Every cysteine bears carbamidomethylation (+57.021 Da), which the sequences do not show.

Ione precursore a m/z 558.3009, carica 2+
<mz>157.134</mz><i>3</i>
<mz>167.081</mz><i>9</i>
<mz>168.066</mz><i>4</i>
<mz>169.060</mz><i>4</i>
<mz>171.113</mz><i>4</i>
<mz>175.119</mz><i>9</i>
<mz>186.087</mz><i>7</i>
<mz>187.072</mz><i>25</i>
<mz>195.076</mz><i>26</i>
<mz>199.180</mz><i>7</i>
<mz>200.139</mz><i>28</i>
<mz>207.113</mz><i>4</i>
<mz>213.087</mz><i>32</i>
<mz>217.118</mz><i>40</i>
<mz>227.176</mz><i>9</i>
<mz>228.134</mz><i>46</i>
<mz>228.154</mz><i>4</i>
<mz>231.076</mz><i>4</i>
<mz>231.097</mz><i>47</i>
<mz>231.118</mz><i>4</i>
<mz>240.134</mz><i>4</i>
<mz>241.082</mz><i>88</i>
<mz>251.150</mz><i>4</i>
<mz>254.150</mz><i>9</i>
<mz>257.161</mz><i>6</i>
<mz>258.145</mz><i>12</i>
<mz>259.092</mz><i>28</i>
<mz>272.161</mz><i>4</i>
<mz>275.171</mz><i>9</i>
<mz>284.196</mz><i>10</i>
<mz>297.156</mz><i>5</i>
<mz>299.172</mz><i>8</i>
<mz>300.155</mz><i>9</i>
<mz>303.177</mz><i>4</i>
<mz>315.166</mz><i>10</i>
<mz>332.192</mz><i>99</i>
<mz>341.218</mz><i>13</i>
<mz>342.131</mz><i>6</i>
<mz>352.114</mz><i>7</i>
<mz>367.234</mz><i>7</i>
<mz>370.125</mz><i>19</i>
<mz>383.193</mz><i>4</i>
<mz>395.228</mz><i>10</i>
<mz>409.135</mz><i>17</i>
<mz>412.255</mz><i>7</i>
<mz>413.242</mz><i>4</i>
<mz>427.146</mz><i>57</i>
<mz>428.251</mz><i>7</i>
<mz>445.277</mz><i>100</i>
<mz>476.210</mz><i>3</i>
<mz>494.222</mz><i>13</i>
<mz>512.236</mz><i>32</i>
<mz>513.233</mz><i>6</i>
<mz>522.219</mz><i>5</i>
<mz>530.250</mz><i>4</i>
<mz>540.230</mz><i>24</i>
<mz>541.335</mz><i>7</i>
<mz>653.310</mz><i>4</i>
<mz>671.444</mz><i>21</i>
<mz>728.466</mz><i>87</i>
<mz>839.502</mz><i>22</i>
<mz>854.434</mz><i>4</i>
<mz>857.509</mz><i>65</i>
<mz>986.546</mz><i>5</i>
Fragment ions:
275.171 y2 +QK
332.192 y3 +G
445.277 y4 +L
671.444 y6 +II
728.466 y7 +G
857.509 y8 +E
986.546 y9 +E
259.092 b2 +EE
257.161 y2-H2O
258.145 y2-NH3
315.166 y3-NH3
428.251 y4-NH3
541.335 y5-NH3
839.502 y8-H2O
241.082 b2-H2O
370.125 b3-H2O
427.146 b4-H2O
540.230 b5-H2O
653.310 b6-H2O
231.097 a2
169.060 int. EG-H2O
171.113 int. GI
186.087 int. GQ
187.072 int. EG
199.180 int. II-CO
227.176 int. II
284.196 int. GII
299.172 int. LGQ
300.155 int. EGI
412.255 int. ILGQ
413.242 int. EGII
Top hit: EEEGIILGQK [high]
Modifications: none; Elemental formula: C48H82N12O18; Monoisotopic mass: 1114.5870 Da; Matched intensity: 68%; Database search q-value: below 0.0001; Order not shown by the fragments: Q9-K10

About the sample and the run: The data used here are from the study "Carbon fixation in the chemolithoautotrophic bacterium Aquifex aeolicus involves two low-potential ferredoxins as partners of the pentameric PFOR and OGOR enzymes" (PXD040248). The sample was taken from Aquifex aeolicus. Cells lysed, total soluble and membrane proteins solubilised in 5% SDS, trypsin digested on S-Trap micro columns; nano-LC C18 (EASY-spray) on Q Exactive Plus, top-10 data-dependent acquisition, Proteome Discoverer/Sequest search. The sample: strain: VF5; material: cells; medium: SME mineral medium with thiosulfate under H2/CO2; time: late exponential phase; extract: total protein extract (5% SDS), S-Trap digestion. Proteins were proteolysed with trypsin. MS/MS fragmentation: HCD.